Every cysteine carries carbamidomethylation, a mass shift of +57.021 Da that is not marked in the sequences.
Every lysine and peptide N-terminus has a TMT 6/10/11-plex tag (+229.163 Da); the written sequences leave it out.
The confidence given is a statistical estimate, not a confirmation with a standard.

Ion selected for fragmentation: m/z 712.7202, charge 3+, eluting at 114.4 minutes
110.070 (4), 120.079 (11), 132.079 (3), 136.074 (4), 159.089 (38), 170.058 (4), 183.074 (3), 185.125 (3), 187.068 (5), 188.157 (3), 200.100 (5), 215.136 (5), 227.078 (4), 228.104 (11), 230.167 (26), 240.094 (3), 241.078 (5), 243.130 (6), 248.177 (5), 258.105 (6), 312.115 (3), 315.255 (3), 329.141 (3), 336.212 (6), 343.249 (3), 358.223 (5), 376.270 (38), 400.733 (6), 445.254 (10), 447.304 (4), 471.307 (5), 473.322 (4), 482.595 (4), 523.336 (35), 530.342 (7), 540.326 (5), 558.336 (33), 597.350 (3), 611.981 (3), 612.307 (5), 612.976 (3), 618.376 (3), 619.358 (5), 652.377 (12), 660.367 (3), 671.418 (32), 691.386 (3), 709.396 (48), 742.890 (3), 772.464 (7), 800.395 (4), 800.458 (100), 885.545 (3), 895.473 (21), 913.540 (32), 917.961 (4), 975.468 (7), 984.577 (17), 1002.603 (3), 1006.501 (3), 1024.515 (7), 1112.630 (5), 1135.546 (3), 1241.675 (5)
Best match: QSILELAQQ(+0.98)WGEFK (firm)
PTMs: deamidation on Q9 | Formula: C93[13C]8H156N20[15N]2O28 | Theoretical neutral mass: 2135.1669 Da | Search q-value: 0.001 | Protein match: Branched-chain-amino-acid aminotransferase, cytosolic (Bcat1, P24288) | Residues: 292-305 | Taxon: Mus musculus | Measured neutral mass: 2135.139 Da | Residues whose order the peaks leave open: none
Matched peaks: y(1) (376.270), y(2) (523.336), y(3) (652.377), y(4) (709.396), y(5) (895.473), y(6) (1024.515), y(8) 2+ (612.307), b(1) (358.223), b(2) (445.254), b(3) (558.336), b(4) (671.418), b(5) (800.458), b(6) (913.540), b(7) (984.577), b(8) (1112.630), b(9) (1241.675), y(4)-H2O (691.386), y(6)-H2O (1006.501), y(7)-NH3 (1135.546), b(3)-H2O (540.326), a(3) (530.342), a(5) (772.464), a(6) (885.545), internal LA (185.125), internal GE (187.068), internal AQ (200.100), internal LE-CO (215.136), internal LE (243.130), internal QQ(+0.98) (258.105), internal AQQ(+0.98) (329.141), imm F (120.079), imm W (159.089), whole tag (230.167)

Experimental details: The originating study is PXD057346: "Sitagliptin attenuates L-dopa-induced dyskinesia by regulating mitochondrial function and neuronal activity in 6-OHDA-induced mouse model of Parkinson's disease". Species: Mus musculus. For digestion, trypsin was used. Spectra from Orbitrap Exploris 240, fragmentation method HCD.